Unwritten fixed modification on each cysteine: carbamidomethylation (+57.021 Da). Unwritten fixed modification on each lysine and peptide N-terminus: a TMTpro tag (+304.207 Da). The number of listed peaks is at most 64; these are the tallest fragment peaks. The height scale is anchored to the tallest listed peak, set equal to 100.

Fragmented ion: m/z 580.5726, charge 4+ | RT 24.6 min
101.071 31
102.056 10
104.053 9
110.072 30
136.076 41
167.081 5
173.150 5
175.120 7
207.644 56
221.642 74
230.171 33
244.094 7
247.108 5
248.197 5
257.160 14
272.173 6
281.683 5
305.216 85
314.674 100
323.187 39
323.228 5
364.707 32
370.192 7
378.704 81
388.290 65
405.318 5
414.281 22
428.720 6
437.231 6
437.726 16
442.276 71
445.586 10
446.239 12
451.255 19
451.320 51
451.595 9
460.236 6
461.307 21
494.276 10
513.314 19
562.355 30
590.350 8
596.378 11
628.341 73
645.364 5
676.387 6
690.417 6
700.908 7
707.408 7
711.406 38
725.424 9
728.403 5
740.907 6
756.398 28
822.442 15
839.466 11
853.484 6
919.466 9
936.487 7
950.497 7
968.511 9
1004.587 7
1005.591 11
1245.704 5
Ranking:
1. HADQYKEQMEK [0.99]
Mass error: +4.4 ppm; Intensity explained: 70%; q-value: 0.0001; Protein: Myosin-10 (Myh10, Q61879); Species: Mus musculus
Peak annotations: 451.320 y1 | 711.406 y3 | 839.466 y4 | 968.511 y5 | 700.908 y6(2+) | 442.276 b1 | 221.642 b1(2+) | 513.314 b2 | 257.160 b2(2+) | 628.341 b3 | 314.674 b3(2+) | 756.398 b4 | 378.704 b4(2+) | 919.466 b5 | 460.236 b5(2+) | 676.387 b6(2+) | 740.907 b7(2+) | 494.276 b7(3+) | 562.355 y2-H2O | 281.683 y2-H2O(2+) | 822.442 y4-NH3 | 950.497 y5-H2O | 370.192 b4-NH3(2+) | 414.281 a1 | 728.403 a4 | 244.094 internal DQ | 596.378 internal YK | 690.417 internal KEQ | 707.408 internal YKE-H2O | 725.424 internal YKE | 853.484 internal QYKE | 101.071 immonium Q | 102.056 immonium E | 104.053 immonium M | 110.072 immonium H | 136.076 immonium Y | 305.216 intact tag

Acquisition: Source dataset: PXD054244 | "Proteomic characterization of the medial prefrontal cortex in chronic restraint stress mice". Taxon: Mus musculus. Sample details: material: medial prefrontal cortex. The protease here was trypsin. The mass spectrometer was Orbitrap Fusion Lumos.